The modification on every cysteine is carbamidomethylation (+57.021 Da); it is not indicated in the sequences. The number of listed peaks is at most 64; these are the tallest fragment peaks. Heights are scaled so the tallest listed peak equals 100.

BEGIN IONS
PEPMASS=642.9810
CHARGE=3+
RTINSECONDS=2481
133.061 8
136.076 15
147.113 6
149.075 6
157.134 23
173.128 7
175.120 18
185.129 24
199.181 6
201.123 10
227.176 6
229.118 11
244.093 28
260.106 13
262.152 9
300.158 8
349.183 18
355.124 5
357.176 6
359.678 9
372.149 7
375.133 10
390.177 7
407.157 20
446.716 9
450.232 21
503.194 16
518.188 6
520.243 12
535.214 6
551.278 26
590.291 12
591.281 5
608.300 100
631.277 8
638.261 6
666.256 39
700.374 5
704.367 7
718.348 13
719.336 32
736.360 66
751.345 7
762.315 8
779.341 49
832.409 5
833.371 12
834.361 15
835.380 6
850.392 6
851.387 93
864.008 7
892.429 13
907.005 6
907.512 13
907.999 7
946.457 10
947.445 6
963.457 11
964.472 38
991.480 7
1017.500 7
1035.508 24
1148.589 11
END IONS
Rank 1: MQDQYILALDQGTTSSR [almost certain]
Calculated monoisotopic mass: 1925.9153 Da | Precursor mass error: +3.0 ppm | Intensity explained: 88% | Protein match: Glycerol kinase (glpK, A0A0J5XDW6)
Fragment assignments: y6 608.300 | y8 851.387 | y7 736.360 | b6 779.341 | b5 666.256 | y9 964.472 | y7-NH3 719.336 | internal-QD 244.093 | y5 551.278 | y10 1035.508 | internal-LA 185.129 | internal-LA-CO 157.134 | y4 450.232 | internal-DQY 407.157 | y1 175.120 | y3 349.183 | b4 503.194 | y8-NH3 834.361 | imm(Y) 136.076 | b2 260.106 | y7-H2O 718.348 | b7 892.429 | internal-DQYI 520.243 | y8-H2O 833.371 | y6-H2O 590.291 | b8 963.457 | internal-LD 229.118 | y11 1148.589 | y9-H2O 946.457 | b3 375.133 | internal-LD-CO 201.123 | y7-H2O^2+ 359.678 | y2 262.152 | internal-ALD 300.158 | b6-NH3 762.315 | y13-NH3^2+ 704.367 | internal-QDQ 372.149 | a6 751.345 | y10-H2O 1017.500 | internal-QDQY 535.214 | internal-IL-CO 199.181 | y9-NH3 947.445 | a5 638.261 | internal-LDQ 357.176 | internal-IL 227.176 | y6-NH3 591.281

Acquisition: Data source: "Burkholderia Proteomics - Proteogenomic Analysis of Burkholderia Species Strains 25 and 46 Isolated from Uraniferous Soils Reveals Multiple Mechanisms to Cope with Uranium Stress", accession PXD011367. Species sampled: Burkholderia sp. H5.7(2011). Experimental condition: strain: SRS-46; genome: SAMN08567954; material: cells; treatment: untreated (no uranium); dose: 0 µM uranium; time: 1 day; medium: 4 M medium with 0.04% yeast extract. Protein cleavage by trypsin. Acquisition instrument: Q Exactive.